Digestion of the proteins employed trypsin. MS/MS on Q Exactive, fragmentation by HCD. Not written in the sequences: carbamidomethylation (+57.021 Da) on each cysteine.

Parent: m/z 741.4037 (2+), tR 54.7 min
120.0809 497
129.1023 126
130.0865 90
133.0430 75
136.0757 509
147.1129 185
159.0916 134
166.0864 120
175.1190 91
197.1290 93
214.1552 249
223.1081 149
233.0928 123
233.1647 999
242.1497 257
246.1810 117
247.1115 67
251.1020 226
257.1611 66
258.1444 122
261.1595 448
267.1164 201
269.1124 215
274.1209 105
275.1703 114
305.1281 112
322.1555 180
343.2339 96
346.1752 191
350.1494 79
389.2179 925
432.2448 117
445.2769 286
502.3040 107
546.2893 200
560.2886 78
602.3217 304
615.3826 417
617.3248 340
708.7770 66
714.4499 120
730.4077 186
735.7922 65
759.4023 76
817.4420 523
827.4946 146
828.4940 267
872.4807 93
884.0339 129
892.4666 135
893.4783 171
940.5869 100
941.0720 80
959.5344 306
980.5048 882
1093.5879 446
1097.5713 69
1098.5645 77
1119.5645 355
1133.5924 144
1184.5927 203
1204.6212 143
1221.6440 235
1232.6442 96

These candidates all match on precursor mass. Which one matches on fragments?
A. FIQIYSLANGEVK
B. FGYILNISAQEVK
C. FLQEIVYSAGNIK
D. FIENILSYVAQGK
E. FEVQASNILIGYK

A - FIQIYSLANGEVK.

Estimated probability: 99%
Peak identities:
| m/z | ion |
|---|---|
| 233.1647 | a2 |
| 389.2179 | b3 |
| 980.5048 | y9 |
| 817.4420 | y8 |
| 136.0757 | immonium Y |
| 120.0809 | immonium F |
| 261.1595 | b2 |
| 1093.5879 | y10 |
| 617.3248 | y6 |
| 602.3217 | y11-H2O 2+ |
| 242.1497 | internal IQ |
| 214.1552 | internal IQ-CO |
| 1221.6440 | y11 |
| 251.1020 | internal YS |
| 546.2893 | y5 |
| 730.4077 | y7 |
| 147.1129 | y1 |
| 223.1081 | internal YS-CO |
| 1204.6212 | y11-NH3 |
| 129.1023 | y1-H2O |
| 233.0928 | internal YS-H2O |
| 432.2448 | y4 |
| 246.1810 | y2 |
| 502.3040 | b4 |
| 130.0865 | y1-NH3 |